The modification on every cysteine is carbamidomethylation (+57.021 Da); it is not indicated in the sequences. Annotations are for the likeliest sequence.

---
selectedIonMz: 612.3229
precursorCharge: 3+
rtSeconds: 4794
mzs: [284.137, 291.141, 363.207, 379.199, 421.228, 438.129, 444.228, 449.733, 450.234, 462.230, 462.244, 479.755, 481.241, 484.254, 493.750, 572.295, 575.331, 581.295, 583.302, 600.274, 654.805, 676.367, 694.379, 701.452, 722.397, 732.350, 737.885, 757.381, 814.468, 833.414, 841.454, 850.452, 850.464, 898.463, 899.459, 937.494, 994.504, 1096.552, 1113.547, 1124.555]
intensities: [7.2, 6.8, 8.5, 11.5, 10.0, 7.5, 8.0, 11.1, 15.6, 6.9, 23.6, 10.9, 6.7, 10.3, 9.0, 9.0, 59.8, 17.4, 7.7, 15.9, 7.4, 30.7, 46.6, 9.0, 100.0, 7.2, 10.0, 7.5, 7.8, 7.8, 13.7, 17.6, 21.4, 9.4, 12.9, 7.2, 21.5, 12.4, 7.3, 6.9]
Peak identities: 462.24: y3 +TWR; 575.33: y4 +L; 722.40: y5 +F; 850.45: y6 +Q; 937.49: y7 +S; 994.50: y8 +G; 581.30: b6; 694.38: b7 +L; 841.45: b8 +F; 898.46: b9 +G; 1113.55: b11 +SQ; 444.23: y3-H2O; 833.41: y6-NH3; 1124.56: y9-NH3; 676.37: b7-H2O; 1096.55: b11-NH3
First choice: PPPTTSLFGSQFLTWR
Estimated probability: 99%
Other candidates: none found
Modified residues: none | Calculated monoisotopic mass: 1833.9414 Da | Mass error: +3.0 ppm | Cleavages seen: 8 of 15 | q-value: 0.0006 | Termini: one end was not made by the enzyme | Order taken from the database: P1-S6, T14-R16

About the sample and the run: The sample analysed here came from Flavobacterium johnsoniae. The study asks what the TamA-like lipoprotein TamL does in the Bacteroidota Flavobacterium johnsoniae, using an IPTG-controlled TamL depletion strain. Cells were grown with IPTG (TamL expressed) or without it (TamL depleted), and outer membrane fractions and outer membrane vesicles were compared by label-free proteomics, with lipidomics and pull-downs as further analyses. Sample conditions: medium: CYE medium. The protease used was trypsin. Recorded on timsTOF Pro.